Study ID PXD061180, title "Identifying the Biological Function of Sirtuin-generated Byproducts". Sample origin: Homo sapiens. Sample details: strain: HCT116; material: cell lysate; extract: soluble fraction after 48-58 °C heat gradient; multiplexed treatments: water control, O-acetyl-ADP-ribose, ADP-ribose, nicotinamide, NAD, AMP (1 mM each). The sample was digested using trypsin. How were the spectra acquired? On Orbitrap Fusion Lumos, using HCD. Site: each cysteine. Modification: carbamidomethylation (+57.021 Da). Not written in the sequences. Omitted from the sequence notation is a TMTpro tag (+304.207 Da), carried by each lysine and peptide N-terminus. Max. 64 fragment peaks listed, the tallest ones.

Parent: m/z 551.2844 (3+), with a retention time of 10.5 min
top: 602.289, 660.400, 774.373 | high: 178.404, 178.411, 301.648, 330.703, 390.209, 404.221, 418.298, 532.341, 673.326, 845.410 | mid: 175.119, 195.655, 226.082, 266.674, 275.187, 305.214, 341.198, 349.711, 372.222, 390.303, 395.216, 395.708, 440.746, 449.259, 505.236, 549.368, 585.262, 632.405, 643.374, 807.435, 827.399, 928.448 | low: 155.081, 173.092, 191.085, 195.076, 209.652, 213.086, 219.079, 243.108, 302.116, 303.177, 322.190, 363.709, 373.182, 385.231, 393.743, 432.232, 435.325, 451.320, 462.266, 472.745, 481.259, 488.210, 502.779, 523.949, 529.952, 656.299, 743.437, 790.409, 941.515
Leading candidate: INQM(+15.99)ATAPDSQR
Match probability: 99%
Elemental formula: C61[13C]7H115N19[15N]2O24S
Calculated monoisotopic mass: 1650.8320 Da
Precursor error: -0.4 ppm
Neutral mass: 1650.831 Da
Marked peaks: 155.081 [int. AT-H2O]; 173.092 [int. AT]; 175.119 [y1]; 191.085 [int. M(+15.99)A-CO]; 213.086 [int. PD]; 219.079 [int. M(+15.99)A]; 243.108 [int. NQ]; 301.648 [y5^2]; 303.177 [y2]; 305.214 [cleaved tag]; 373.182 [y3-NH3]; 390.209 [y3]; 390.303 [a1]; 418.298 [b1]; 488.210 [y4-NH3]; 505.236 [y4]; 529.952 [parent-CH4SO^3]; 532.341 [b2]; 585.262 [y5-NH3]; 602.289 [y5]; 632.405 [a3]; 643.374 [b3-NH3]; 656.299 [y6-NH3]; 660.400 [b3]; 673.326 [y6]; 743.437 [b4-CH4SO]; 774.373 [y7]; 790.409 [b4-NH3]; 807.435 [b4]; 827.399 [y8-H2O]; 845.410 [y8]; 928.448 [y9-CH4SO]